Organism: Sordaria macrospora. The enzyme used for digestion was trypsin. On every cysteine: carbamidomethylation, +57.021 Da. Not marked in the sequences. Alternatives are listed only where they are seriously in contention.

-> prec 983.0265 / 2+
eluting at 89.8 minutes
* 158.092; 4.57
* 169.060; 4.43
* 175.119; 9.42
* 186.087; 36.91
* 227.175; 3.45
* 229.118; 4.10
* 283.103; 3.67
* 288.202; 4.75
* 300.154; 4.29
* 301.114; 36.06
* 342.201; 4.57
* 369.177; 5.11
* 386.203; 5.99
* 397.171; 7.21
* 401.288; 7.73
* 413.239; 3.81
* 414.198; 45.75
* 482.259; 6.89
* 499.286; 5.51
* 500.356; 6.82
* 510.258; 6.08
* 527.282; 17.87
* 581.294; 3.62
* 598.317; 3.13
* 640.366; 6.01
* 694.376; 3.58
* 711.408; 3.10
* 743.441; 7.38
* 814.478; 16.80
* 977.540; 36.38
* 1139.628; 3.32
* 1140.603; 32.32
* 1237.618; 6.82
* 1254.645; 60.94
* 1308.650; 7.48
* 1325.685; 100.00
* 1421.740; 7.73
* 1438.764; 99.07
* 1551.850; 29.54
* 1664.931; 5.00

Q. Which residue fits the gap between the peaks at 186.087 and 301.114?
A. Observed 115.027, residue mass 115.027, matched to aspartate (D).

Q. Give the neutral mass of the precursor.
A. 1964.038 Da; that is (m/z − 1.00728) times 2.

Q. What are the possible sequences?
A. {"NADLILANYYANEVLLR": "99%"}

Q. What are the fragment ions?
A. 158.092 -> a2; 169.060 -> b2-NH3; 175.119 -> y1; 186.087 -> b2; 227.175 -> internal-LI; 229.118 -> internal-DL; 283.103 -> b3-H2O; 288.202 -> y2; 300.154 -> internal-ADL; 301.114 -> b3; 342.201 -> internal-DLI; 386.203 -> a4; 397.171 -> b4-NH3; 401.288 -> y3; 413.239 -> internal-ADLI; 414.198 -> b4; 499.286 -> a5; 500.356 -> y4; 510.258 -> b5-NH3; 527.282 -> b5; 640.366 -> b6; 694.376 -> b7-NH3; 711.408 -> b7; 743.441 -> y6; 814.478 -> y7; 977.540 -> y8; 1140.603 -> y9; 1237.618 -> y10-NH3; 1254.645 -> y10; 1308.650 -> y11-NH3; 1325.685 -> y11; 1421.740 -> y12-NH3; 1438.764 -> y12; 1551.850 -> y13; 1664.931 -> y14